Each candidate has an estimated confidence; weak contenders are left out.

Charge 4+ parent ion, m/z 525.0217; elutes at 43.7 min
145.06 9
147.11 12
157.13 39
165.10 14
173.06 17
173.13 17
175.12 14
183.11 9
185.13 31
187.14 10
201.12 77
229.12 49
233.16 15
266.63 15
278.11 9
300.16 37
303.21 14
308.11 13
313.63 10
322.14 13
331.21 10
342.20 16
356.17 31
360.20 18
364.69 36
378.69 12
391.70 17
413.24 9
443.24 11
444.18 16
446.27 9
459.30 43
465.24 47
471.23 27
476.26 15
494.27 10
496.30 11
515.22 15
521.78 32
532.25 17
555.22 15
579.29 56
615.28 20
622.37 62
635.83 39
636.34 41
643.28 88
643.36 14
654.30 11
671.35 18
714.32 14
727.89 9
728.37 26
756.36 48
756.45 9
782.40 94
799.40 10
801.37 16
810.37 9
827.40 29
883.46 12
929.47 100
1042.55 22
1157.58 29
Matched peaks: 145.06 [a2], 147.11 [y1], 157.13 [internal LA-CO], 173.06 [b2], 185.13 [internal LA], 201.12 [internal LD-CO], 229.12 [internal LD], 300.16 [internal ALD], 303.21 [y2], 308.11 [internal FC(cam)], 313.63 [b6-NH3^2], 322.14 [b6^2], 342.20 [internal LDI], 378.69 [b7^2], 391.70 [y6^2], 413.24 [internal LALD], 444.18 [b4], 459.30 [y4], 465.24 [y7^2], 471.23 [internal DRAQ], 476.26 [internal YGVR], 515.22 [b5], 521.78 [y8^2], 579.29 [y9^2], 615.28 [a6], 622.37 [y5], 635.83 [y10^2], 636.34 [y10^2 M+1], 643.28 [b6], 671.35 [y11^2], 727.89 [y12^2], 728.37 [a7], 756.36 [b7], 782.40 [y6], 799.40 [a8], 810.37 [b8-NH3], 827.40 [b8], 929.47 [y7], 1042.55 [y8], 1157.58 [y9]
Ranked matches: {"GDDRAQLALDIFC(cam)YGVRK": "99%"}
Modified residues: carbamidomethylation on C13
Monoisotopic mass: 2096.0473 Da
Share of listed intensity explained: 79%
Cleavages seen: 14 of 17
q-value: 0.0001
Protein: Acetate kinase (ackA, O52594)
Order taken from the database: G1-D2, D3-R4, G15-V16

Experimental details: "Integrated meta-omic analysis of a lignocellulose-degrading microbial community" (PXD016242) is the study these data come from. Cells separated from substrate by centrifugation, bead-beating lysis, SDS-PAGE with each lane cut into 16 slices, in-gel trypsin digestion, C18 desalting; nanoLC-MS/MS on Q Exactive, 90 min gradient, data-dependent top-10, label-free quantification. Recorded for this sample: organism: SEM1b microbial consortium (Ruminiclostridium thermocellum, Coprothermobacter proteolyticus, Methanothermobacter thermautotrophicus and others); material: cells from culture; medium: spruce cellulose medium; time: 23 h. Digestion was done with trypsin. The spectra come from Q Exactive, and fragmentation was by HCD.